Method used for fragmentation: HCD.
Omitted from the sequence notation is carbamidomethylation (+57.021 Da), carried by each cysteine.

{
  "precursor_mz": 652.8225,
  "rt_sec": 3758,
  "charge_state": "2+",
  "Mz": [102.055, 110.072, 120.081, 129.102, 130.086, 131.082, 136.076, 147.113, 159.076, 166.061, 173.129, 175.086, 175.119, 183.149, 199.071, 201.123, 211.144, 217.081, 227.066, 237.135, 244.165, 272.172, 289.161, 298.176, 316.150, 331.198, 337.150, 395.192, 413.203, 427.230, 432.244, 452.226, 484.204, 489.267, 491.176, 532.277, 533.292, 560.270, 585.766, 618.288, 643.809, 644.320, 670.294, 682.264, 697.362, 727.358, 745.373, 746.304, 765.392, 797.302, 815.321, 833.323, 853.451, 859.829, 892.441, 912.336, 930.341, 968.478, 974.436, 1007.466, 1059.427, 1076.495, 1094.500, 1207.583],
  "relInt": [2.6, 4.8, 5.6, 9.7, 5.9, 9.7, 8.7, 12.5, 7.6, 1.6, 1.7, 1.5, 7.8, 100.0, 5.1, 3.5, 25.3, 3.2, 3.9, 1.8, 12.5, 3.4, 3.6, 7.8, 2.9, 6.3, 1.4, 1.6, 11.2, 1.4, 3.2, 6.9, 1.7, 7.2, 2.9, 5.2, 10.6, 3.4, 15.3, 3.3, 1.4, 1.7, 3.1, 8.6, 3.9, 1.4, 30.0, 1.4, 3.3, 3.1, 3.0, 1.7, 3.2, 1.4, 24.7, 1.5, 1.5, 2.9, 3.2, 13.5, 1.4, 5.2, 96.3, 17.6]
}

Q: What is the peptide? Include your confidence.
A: PISDFPDTTSPK - 99%

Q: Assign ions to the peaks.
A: 147.113 [y1 +K], 244.165 [y2 +P], 331.198 [y3 +S], 432.244 [y4 +T], 533.292 [y5 +T], 745.373 [y7 +PD], 892.441 [y8 +F], 1007.466 [y9 +D], 1094.500 [y10 +S], 1207.583 [y11 +I], 211.144 [b2 +PI], 298.176 [b3 +S], 413.203 [b4 +D], 560.270 [b5 +F], 129.102 [y1-H2O], 130.086 [y1-NH3], 316.150 [y6-NH3++], 727.358 [y7-H2O], 1076.495 [y10-H2O], 395.192 [b4-H2O], 183.149 [a2], 532.277 [a5], 173.129 [int IS-CO], 199.071 [int DT-H2O], 201.123 [int IS], 217.081 [int DT], 120.081 [imm. F]

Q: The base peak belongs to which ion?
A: The peak at m/z 183.149 comes from a2, that is, the first 2 residues (PI), charge 1+, minus CO.